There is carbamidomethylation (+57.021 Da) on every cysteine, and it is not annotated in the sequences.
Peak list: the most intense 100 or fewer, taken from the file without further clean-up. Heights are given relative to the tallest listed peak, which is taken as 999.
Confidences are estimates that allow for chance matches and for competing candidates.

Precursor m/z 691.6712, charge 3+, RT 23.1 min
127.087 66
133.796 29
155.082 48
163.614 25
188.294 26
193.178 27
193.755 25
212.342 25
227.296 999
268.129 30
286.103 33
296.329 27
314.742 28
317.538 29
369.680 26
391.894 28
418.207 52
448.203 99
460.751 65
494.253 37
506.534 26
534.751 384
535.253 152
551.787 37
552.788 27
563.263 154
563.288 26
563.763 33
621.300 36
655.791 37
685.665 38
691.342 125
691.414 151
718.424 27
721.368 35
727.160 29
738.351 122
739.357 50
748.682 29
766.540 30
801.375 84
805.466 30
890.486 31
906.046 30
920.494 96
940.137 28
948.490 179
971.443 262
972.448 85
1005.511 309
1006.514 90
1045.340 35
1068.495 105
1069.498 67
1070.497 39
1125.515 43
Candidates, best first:
1) DGPRGPTGPIGPP(+15.99)GP(+15.99)AGQP(+15.99)GDK: 35%
Precursor neutral mass: 2071.992 Da
Peak annotations: 801.38 y8 | 971.44 y10 | 1068.50 y11 | 534.75 y11++ | 1125.52 y12 | 563.26 y12++ | 738.35 b8 | 369.68 b8++ | 418.21 b9++ | 948.49 b10 | 1005.51 b11 | 551.79 b12++ | 494.25 b11-H2O++ | 920.49 a10 | 685.67 prec-H2O+++ | 127.09 int GP-CO | 155.08 int GP | 268.13 int GPP(+15.99) | 286.10 int P(+15.99)GD | 535.25 y11++ isotope | 563.76 y12++ isotope | 739.36 b8 isotope | 972.45 y10 isotope | 1006.51 b11 isotope | 1069.50 y11 isotope | 1070.50 y11 2nd isotope

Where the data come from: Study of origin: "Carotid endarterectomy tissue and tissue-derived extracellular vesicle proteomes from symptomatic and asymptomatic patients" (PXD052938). Origin (species): Homo sapiens. The digestion used trypsin. The spectra come from Orbitrap Exploris 480, and fragmentation was by HCD.